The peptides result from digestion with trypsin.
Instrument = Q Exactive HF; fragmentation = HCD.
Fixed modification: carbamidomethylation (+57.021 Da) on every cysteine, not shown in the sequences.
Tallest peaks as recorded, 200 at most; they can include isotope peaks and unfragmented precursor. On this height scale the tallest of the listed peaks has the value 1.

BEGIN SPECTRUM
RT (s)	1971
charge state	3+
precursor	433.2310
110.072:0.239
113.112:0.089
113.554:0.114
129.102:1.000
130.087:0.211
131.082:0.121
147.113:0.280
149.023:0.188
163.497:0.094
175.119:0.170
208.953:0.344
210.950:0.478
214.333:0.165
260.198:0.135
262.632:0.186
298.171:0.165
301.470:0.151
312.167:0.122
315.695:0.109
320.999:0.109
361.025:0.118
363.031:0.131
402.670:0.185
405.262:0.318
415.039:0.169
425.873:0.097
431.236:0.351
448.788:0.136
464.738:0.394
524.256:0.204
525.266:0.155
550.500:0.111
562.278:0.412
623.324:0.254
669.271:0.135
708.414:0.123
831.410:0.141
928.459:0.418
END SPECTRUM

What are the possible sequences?
HRTEVLMGAQR
Confidence: 0.99
Other contenders: nothing close

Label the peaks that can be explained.
562.278 (y5), 431.236 (y4), 623.324 (b5), 110.072 (imm. H), 524.256 (b4), 262.632 (b4²⁺), 175.119 (y1), 312.167 (b5²⁺)

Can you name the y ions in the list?
y1, y4 and y5.

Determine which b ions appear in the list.
b4 and b5.